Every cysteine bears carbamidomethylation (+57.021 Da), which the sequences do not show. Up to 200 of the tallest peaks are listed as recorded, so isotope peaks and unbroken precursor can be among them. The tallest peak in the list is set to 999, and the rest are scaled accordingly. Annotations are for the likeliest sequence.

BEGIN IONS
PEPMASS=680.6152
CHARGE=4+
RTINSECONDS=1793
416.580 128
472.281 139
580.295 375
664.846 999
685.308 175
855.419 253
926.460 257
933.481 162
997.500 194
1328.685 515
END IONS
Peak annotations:
m/z 472.281: y4
m/z 1328.685: y12
m/z 664.846: y12++
m/z 685.308: b7
m/z 855.419: b9 +VA
m/z 926.460: b10 +A
m/z 997.500: b11 +A
Best hit: KPEDGSAVAAAPVVVPPPVEEAHPVEK
Certainty: 0.60
Observed mass: 2718.432 Da

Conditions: The sample was prepared from Arabidopsis thaliana. Experimental condition: strain: Col-0; time: 2.5 weeks growth; medium: soil, 16 hour photoperiod. For digestion, trypsin was used. Note that the instrument was Q Exactive.